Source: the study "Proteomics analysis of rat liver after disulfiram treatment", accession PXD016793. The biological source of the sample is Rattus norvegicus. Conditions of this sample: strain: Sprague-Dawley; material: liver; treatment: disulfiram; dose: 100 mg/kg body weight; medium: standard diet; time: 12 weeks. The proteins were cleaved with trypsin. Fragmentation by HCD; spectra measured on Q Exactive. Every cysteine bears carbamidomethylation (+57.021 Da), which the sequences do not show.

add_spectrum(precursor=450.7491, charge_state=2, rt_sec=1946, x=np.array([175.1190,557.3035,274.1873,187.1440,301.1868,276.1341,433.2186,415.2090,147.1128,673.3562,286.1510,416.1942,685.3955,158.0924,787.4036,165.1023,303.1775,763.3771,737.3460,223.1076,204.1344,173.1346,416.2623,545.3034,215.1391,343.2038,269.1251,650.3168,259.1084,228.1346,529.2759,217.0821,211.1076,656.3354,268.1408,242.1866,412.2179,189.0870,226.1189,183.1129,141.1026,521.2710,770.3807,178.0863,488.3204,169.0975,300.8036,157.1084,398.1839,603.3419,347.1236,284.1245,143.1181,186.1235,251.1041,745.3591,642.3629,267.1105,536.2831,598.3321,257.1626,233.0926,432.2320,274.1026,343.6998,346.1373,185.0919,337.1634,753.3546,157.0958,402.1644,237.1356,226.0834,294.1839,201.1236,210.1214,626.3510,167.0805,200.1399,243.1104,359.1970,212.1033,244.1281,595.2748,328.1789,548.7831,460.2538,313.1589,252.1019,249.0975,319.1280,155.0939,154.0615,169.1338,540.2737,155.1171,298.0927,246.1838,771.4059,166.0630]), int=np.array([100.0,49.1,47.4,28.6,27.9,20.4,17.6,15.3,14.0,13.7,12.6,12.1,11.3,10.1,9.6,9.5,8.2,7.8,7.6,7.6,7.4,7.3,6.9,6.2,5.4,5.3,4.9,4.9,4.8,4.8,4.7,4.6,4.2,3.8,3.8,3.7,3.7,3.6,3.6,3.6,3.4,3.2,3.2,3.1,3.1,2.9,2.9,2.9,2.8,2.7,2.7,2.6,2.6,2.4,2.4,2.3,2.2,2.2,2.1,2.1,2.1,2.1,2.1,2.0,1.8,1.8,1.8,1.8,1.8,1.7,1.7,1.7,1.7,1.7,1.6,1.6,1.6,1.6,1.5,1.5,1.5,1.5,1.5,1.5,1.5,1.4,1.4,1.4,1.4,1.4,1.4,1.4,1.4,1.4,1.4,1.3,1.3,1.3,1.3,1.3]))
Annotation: y1 (175.12); y2 (303.18); y3 (416.26); y4 (545.30); y5 (673.36); y6 (787.40); b2 (228.13); y1-H2O (157.11); y1-NH3 (158.09); y2-NH3 (286.15); y5-NH3 (656.34); y5-H2O^2 (328.18); y6-NH3 (770.38); b2-H2O (210.12); b2-NH3 (211.11); a2 (200.14)
Sequence: LNQELQR
Assignment confidence: fairly confident
Share of listed intensity explained: 30%
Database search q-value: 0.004
Observed mass: 899.484 Da